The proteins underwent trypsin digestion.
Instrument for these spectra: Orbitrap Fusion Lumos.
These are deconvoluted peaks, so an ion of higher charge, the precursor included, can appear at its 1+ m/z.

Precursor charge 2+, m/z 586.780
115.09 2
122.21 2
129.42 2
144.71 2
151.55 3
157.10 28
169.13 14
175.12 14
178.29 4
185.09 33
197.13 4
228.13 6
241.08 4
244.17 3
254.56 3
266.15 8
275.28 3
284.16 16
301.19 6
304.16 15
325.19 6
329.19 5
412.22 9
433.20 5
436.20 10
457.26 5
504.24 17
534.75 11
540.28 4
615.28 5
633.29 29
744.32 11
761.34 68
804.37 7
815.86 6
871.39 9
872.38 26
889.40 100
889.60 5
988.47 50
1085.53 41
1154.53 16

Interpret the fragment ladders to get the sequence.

The precursor ion (m/z 586.780, charge 2+) has a neutral mass of 1171.545 Da.

Starting from water plus a proton (19.018), the y series reads from the C-terminus:
y1 175.12: +156.10 = R
y2 304.16: +129.04 = E
y3 433.20: +129.04 = E
y4 504.24: +71.04 = A
y5 633.29: +129.05 = E
y6 761.34: +128.05 = Q
y7 889.40: +128.06 = Q
y8 988.47: +99.07 = V
y9 1085.53: +97.06 = P
Intact peptide (MH+) less the final y ion: 87.02 = S

The b ladder begins at 1.007 (a proton) and is read from the N-terminus:
b2 185.09: +184.08 = a gap that fits P + S (order open)
b3 284.16: +99.07 = V
b4 412.22: +128.06 = Q
b5 540.28: +128.06 = Q

Result: SPVQQEAEER, 1171.547 Da (calculated).

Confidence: secure
Annotated peaks: a(2) 157.10, internal-PV-CO 169.13, y(1) 175.12, b(2) 185.09, internal-PV 197.13, internal-VQ 228.13, b(3)-H2O 266.15, b(3) 284.16, y(2) 304.16, internal-PVQ 325.19, b(4) 412.22, y(3) 433.20, y(7)-H2O^2+ 436.20, y(4) 504.24, y(9)-NH3^2+ 534.75, b(5) 540.28, y(5)-H2O 615.28, y(5) 633.29, y(6)-NH3 744.32, y(6) 761.34, y(7)-H2O 871.39, y(7)-NH3 872.38, y(7) 889.40, y(8) 988.47, y(9) 1085.53